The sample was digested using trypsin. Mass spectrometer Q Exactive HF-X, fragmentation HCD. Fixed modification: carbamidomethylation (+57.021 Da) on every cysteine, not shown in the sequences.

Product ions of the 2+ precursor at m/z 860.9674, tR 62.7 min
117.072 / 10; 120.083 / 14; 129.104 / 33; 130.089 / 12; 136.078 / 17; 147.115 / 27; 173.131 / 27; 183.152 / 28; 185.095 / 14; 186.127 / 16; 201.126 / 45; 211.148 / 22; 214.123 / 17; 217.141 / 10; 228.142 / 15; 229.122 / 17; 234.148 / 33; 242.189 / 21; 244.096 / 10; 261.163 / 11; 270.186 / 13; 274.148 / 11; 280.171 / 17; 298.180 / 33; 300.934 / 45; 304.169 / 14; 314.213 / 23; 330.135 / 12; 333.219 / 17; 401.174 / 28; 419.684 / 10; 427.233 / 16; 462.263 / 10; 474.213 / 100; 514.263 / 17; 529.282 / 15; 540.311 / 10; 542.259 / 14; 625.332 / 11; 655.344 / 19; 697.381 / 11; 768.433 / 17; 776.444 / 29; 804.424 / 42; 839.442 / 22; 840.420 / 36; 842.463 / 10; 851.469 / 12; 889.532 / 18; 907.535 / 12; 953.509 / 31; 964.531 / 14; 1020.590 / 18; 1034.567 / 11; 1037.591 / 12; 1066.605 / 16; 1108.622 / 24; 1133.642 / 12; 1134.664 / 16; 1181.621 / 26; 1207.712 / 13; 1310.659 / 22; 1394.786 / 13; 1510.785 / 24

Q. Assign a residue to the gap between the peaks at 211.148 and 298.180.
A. A residue mass of 87.032, that of serine (S), matches the observed gap of 87.032.

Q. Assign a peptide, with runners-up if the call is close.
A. LPSLEDLITNYEVSK
Confidence: 0.99

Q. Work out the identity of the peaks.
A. {"y1": 147.115, "y2": 234.148, "y3": 333.219, "y4": 462.263, "y5": 625.332, "y7": 840.420, "y8": 953.509, "y9": 1066.605, "y10": 1181.621, "y11": 1310.659, "y13": 1510.785, "y14++": 804.424, "b2": 211.148, "b3": 298.180, "b5": 540.311, "b6": 655.344, "b7": 768.433, "y1-H2O": 129.104, "y1-NH3": 130.089, "b3-H2O": 280.171, "a2": 183.152, "a3": 270.186, "imm. Y": 136.078}

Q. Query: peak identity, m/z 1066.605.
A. The peak at m/z 1066.605 is the ion y9, which here means the last 9 residues (LITNYEVSK), charge 1+.

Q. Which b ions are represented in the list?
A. b2, b3, b5, b6 and b7.

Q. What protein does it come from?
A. GntR family transcriptional regulator (yydK, A0A1D2KKU4, Brochothrix thermosphacta), residues 26 to 40.